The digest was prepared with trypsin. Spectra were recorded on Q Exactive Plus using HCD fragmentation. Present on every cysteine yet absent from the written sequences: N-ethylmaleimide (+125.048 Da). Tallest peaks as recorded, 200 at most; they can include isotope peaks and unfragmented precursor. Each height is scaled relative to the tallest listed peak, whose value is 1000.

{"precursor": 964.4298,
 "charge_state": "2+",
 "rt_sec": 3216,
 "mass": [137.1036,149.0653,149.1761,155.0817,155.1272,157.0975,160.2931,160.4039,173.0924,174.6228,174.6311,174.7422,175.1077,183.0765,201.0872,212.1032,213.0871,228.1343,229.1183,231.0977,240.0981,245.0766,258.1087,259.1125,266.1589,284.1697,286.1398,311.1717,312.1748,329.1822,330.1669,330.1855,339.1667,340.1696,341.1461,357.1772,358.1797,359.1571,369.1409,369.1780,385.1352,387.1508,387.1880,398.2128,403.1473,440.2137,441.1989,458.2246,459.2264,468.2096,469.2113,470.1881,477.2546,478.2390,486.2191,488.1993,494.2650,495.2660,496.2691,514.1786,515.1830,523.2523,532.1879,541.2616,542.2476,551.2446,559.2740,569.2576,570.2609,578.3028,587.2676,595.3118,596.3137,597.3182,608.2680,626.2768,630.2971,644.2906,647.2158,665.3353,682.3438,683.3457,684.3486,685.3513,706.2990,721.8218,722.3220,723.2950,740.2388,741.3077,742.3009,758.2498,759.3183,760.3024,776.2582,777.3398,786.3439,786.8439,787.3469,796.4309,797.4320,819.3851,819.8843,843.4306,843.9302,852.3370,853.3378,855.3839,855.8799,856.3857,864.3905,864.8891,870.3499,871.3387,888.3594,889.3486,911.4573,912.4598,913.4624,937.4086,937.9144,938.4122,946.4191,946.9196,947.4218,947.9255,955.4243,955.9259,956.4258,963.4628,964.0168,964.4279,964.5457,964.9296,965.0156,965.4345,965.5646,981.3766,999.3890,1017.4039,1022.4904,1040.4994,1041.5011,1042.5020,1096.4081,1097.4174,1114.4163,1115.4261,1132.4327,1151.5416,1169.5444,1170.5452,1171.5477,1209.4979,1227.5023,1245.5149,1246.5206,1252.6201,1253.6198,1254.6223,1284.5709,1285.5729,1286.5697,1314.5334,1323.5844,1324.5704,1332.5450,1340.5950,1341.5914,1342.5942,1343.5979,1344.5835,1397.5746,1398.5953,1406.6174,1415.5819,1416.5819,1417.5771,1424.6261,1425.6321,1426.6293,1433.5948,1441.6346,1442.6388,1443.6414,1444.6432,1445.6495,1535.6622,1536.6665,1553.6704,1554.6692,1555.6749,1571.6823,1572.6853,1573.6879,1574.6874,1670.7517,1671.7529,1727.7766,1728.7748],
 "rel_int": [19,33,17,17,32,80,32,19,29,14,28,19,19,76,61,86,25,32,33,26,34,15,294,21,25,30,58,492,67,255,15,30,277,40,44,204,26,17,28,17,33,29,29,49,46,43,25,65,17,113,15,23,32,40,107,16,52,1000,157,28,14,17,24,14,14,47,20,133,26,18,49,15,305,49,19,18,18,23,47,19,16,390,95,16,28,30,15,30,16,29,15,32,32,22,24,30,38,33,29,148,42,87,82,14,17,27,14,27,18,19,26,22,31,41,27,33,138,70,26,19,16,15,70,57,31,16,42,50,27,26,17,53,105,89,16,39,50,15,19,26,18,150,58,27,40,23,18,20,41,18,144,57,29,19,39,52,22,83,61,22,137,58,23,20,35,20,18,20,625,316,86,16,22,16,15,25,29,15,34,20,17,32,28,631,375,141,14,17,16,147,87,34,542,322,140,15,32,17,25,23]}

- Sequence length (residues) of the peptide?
  Residue count: 18.

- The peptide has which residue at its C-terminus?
  Lysine (K).

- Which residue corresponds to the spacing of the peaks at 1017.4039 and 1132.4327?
  Difference 115.0288, in line with aspartate (D) (residue mass 115.0269).

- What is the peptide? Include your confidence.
  EAGVETGDEEDLSTPNEK(+8)
How sure: 0.99

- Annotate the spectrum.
  155.1272  y1
157.0975  int(GV)
173.0924  a2
183.0765  b2-H2O
201.0872  b2
212.1032  int(PN)
213.0871  int(ET-H2O)
228.1343  int(AGV)
229.1183  int(VE)
231.0977  int(ET)
240.0981  b3-H2O
245.0766  int(DE)
258.1087  b3
259.1125  b3 13C
266.1589  y2-H2O
284.1697  y2
286.1398  int(GVE)
329.1822  a4
330.1669  int(VET)
330.1855  a4 13C
339.1667  b4-H2O
340.1696  b4-H2O 13C
341.1461  int(PNE)
357.1772  b4
358.1797  b4 13C
387.1880  int(GVET)
398.2128  y3
403.1473  int(ETGD)
458.2246  a5
459.2264  a5 13C
468.2096  b5-H2O
469.2113  b5-H2O 13C
477.2546  y4-H2O
478.2390  y4-NH3
486.2191  b5
495.2660  y4
496.2691  y4 13C
559.2740  a6
569.2576  b6-H2O
570.2609  b6-H2O 13C
578.3028  y5-H2O
587.2676  b6
596.3137  y5
597.3182  y5 13C
626.2768  b7-H2O
644.2906  b7
665.3353  y6-H2O
683.3457  y6
684.3486  y6 13C
685.3513  y6 13C2
721.8218  y13^2+
722.3220  y13^2+ 13C
741.3077  b8-H2O
759.3183  b8
777.3398  y14-H2O^2+
786.3439  y14^2+
786.8439  y14^2+ 13C
787.3469  y14^2+ 13C2
796.4309  y7
797.4320  y7 13C
855.3839  y16-H2O^2+
855.8799  y16-H2O^2+ 13C
856.3857  y16-H2O^2+ 13C2
864.3905  y16^2+
864.8891  y16^2+ 13C
870.3499  b9-H2O
888.3594  b9
911.4573  y8
912.4598  y8 13C
913.4624  y8 13C2
955.4243  p-H2O^2+
955.9259  p-H2O^2+ 13C
956.4258  p-H2O^2+ 13C2
964.4279  p^2+
964.9296  p^2+ 13C
965.4345  p^2+ 13C2
999.3890  b10-H2O
1017.4039  b10
1022.4904  y9-H2O
1040.4994  y9
1041.5011  y9 13C
1042.5020  y9 13C2
1114.4163  b11-H2O
1115.4261  b11-H2O 13C
1132.4327  b11
1151.5416  y10-H2O
1169.5444  y10
1170.5452  y10 13C
1171.5477  y10 13C2
1227.5023  b12-H2O
1245.5149  b12
1246.5206  b12 13C
1284.5709  y11
1285.5729  y11 13C
1286.5697  y11 13C2
1314.5334  b13-H2O
1323.5844  y12-H2O
1324.5704  y12-NH3
1332.5450  b13
1341.5914  y12
1342.5942  y12 13C
1343.5979  y12 13C2
1415.5819  b14-H2O
1416.5819  b14-H2O 13C
1417.5771  b14-H2O 13C2
1424.6261  y13-H2O
1425.6321  y13-H2O 13C
1426.6293  y13-H2O 13C2
1433.5948  b14
1442.6388  y13
1443.6414  y13 13C
1444.6432  y13 13C2
1445.6495  y13 13C3
1553.6704  y14-H2O
1554.6692  y14-H2O 13C
1555.6749  y14-H2O 13C2
1571.6823  y14
1572.6853  y14 13C
1573.6879  y14 13C2
1574.6874  y14 13C3
1670.7517  y15
1671.7529  y15 13C
1727.7766  y16
1728.7748  y16 13C

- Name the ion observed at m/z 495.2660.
  The ion y4 accounts for m/z 495.2660: the last 4 residues (PNEK), charge 1+.

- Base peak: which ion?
  The peak at m/z 495.2660 is assigned to y4, which represents the last 4 residues (PNEK), charge 1+.

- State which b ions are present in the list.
  b2, b3, b4, b5, b6, b7, b8, b9, b10, b11, b12, b13 and b14.

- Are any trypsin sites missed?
  Zero missed sites.